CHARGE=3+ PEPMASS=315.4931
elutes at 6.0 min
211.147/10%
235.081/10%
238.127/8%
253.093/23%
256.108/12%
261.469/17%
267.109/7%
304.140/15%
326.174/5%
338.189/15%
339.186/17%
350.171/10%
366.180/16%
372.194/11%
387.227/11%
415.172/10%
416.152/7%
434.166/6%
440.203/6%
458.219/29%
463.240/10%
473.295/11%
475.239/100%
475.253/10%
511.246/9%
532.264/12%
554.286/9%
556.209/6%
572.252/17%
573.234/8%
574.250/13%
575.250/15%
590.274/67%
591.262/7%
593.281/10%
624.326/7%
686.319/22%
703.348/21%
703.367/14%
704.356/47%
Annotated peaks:
238.127	y3++
253.093	int. DH
304.140	b6++
326.174	int. PID
338.189	y2
366.180	int. IDH
458.219	y3-NH3
475.239	y3
572.252	y4-H2O
573.234	y4-NH3
590.274	y4
686.319	y5-NH3
703.348	y5
Plausible peptides:
1. SGPIDHYR (confidence 0.90)
PTMs: none | Calculated monoisotopic mass: 943.4512 Da | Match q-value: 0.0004 | Species: Homo sapiens | Precursor neutral mass: 943.457 Da | Termini: one end was not made by the enzyme | Order not fixed by the main ion series: S1-P3, Y7-R8

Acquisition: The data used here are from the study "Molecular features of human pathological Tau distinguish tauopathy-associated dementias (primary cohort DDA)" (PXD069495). The material is from Homo sapiens. Conditions of this sample: material: cerebral cortex; clinical group: Alzheimer disease; extract: sarkosyl-insoluble fraction. Proteolysis was carried out with trypsin. MS instrument: timsTOF Pro.